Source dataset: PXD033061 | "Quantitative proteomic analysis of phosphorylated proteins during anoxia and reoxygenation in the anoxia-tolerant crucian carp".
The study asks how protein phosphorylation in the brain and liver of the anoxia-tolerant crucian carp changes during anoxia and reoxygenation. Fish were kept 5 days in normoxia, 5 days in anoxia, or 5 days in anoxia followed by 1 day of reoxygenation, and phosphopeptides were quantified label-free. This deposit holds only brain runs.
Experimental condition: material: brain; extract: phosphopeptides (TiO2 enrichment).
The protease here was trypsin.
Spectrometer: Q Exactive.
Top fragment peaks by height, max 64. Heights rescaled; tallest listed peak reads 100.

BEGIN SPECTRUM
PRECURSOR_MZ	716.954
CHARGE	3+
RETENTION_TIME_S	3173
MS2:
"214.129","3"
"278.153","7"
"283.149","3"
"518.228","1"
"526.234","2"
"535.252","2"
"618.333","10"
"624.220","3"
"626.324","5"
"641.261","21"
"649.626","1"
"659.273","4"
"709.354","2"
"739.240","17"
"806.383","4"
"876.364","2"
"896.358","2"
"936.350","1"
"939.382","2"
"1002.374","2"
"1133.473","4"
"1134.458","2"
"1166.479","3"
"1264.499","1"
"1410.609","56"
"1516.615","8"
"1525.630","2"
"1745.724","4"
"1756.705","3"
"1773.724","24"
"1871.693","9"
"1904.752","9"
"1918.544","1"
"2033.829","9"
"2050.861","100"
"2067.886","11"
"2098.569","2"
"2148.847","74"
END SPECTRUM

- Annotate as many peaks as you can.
  2148.847	p
1410.609	y11
1773.724	b15-H3PO4
641.261	b6-H3PO4
739.240	b6
1904.752	b16-H3PO4
1871.693	b15
1516.615	b13-H3PO4
278.153	y2
806.383	y6
214.129	b2
1166.479	y9
283.149	b3-H3PO4
535.252	y4
526.234	b5-H3PO4
1525.630	y12
518.228	y4-NH3
936.350	b15++

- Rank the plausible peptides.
  * RGS[Phospho]QDDPFNMDRDQEMK [very high]

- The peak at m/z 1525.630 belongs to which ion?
  Assignment for m/z 1525.630: y12, i.e. the last 12 residues (DPFNMDRDQEMK), charge 1+.